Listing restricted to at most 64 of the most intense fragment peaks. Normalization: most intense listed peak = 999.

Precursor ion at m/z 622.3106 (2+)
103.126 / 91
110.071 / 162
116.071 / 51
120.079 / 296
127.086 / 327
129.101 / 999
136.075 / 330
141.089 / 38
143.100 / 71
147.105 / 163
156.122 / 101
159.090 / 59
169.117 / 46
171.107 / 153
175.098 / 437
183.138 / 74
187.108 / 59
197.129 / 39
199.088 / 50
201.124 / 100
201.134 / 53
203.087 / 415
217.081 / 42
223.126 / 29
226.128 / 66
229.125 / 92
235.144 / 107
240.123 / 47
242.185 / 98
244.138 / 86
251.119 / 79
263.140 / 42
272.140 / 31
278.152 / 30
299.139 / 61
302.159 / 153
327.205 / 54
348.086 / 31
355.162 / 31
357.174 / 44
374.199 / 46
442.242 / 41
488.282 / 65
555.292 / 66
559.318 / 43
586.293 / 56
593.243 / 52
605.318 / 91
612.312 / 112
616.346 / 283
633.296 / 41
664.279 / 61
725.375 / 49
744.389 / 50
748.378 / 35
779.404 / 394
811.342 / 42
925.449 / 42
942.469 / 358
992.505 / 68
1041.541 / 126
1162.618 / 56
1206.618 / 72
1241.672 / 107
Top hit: AMVYYGANNLK
Certainty: 99%
Mods: none; Monoisotopic mass: 1242.6067 Da; Intensity explained: 30%; Cleavages seen: 6 of 10; Observed mass: 1242.607 Da; Residues whose order the peaks leave open: A1-M2, N8-K11
Explained peaks:
103.126 / 91 (unknown)
110.071 / 162 (unknown)
116.071 / 51 (unknown)
120.079 / 296 (unknown)
127.086 / 327 (unknown)
129.101 / 999 (unknown)
136.075 / 330 (Y immonium)
141.089 / 38 (unknown)
143.100 / 71 (unknown)
147.105 / 163 (unknown)
156.122 / 101 (unknown)
159.090 / 59 (unknown)
169.117 / 46 (unknown)
171.107 / 153 (unknown)
175.098 / 437 (unknown)
183.138 / 74 (unknown)
187.108 / 59 (unknown)
197.129 / 39 (unknown)
199.088 / 50 (unknown)
201.124 / 100 (unknown)
201.134 / 53 (unknown)
203.087 / 415 (b2)
217.081 / 42 (unknown)
223.126 / 29 (unknown)
226.128 / 66 (unknown)
229.125 / 92 (unknown)
235.144 / 107 (unknown)
240.123 / 47 (unknown)
242.185 / 98 (y2-H2O)
244.138 / 86 (unknown)
251.119 / 79 (unknown)
263.140 / 42 (unknown)
272.140 / 31 (unknown)
278.152 / 30 (unknown)
299.139 / 61 (unknown)
302.159 / 153 (b3)
327.205 / 54 (unknown)
348.086 / 31 (unknown)
355.162 / 31 (unknown)
357.174 / 44 (unknown)
374.199 / 46 (unknown)
442.242 / 41 (unknown)
488.282 / 65 (y4)
555.292 / 66 (unknown)
559.318 / 43 (y5)
586.293 / 56 (unknown)
593.243 / 52 (unknown)
605.318 / 91 (unknown)
612.312 / 112 (unknown)
616.346 / 283 (y6)
633.296 / 41 (unknown)
664.279 / 61 (unknown)
725.375 / 49 (unknown)
744.389 / 50 (unknown)
748.378 / 35 (unknown)
779.404 / 394 (y7)
811.342 / 42 (unknown)
925.449 / 42 (y8-NH3)
942.469 / 358 (y8)
992.505 / 68 (unknown)
1041.541 / 126 (y9)
1162.618 / 56 (unknown)
1206.618 / 72 (unknown)
1241.672 / 107 (unknown)

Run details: Proteolysis: trypsin.